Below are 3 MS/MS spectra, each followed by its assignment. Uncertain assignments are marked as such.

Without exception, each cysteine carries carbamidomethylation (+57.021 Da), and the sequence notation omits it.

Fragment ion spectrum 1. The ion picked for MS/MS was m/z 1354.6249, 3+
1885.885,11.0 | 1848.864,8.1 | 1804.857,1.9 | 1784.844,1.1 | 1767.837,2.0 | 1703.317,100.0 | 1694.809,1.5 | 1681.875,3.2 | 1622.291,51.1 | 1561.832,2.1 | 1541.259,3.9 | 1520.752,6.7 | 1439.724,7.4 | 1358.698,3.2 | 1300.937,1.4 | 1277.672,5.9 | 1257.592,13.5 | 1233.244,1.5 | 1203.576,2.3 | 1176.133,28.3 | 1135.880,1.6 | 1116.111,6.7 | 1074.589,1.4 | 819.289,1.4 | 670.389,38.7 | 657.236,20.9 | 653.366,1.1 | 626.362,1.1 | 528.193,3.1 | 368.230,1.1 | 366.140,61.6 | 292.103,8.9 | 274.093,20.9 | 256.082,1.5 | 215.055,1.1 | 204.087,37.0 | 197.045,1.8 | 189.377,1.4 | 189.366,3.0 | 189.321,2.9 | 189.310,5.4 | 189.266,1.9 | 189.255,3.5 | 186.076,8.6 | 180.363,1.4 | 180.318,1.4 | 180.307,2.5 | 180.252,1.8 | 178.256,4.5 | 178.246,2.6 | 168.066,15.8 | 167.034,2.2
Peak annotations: none
Possible peptides: no reliable match

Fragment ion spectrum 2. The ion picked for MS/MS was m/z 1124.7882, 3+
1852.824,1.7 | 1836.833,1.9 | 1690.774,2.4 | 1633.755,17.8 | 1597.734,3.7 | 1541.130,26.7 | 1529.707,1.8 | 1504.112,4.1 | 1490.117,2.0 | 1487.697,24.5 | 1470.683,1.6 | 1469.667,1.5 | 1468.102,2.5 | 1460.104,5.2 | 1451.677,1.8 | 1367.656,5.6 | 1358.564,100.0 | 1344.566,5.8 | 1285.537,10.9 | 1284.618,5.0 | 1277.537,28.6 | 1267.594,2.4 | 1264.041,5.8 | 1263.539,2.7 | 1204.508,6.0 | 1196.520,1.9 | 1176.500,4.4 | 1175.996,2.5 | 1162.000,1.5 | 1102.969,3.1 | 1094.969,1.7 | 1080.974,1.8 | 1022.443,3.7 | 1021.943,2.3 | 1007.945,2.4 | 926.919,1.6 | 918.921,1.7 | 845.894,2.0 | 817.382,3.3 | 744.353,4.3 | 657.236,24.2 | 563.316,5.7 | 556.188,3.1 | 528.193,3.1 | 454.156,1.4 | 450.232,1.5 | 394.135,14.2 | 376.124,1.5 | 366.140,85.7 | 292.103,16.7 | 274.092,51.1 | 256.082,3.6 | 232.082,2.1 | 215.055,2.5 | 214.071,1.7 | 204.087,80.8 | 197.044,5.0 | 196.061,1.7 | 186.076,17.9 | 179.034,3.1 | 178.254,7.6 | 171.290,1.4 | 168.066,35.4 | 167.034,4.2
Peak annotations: none
Possible peptides: unknown

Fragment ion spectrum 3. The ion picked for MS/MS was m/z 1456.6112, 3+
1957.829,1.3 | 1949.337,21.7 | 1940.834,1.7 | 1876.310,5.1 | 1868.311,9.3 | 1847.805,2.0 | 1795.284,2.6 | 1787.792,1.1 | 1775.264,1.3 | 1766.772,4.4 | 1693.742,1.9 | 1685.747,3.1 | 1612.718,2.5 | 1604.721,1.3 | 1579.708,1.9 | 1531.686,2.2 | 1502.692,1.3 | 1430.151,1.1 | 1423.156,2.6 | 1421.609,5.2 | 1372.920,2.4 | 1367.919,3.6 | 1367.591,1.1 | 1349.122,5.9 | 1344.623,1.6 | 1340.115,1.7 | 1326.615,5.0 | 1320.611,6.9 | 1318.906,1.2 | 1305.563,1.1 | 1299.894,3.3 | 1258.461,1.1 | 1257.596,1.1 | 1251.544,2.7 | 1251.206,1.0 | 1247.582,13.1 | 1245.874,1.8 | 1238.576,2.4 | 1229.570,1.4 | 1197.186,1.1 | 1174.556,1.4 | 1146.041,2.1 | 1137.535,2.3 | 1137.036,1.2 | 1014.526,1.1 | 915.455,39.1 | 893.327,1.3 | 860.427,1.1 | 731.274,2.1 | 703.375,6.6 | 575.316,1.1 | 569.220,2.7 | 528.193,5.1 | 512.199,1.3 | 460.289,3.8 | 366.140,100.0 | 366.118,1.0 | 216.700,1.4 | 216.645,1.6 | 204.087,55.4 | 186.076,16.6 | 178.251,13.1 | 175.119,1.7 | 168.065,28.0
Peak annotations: none
Possible peptides: not identified

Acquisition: The biological material was derived from Homo sapiens. Conditions of this sample: run type: pooled QC. The protease here was trypsin. Instrument = Orbitrap Fusion Lumos; fragmentation = HCD.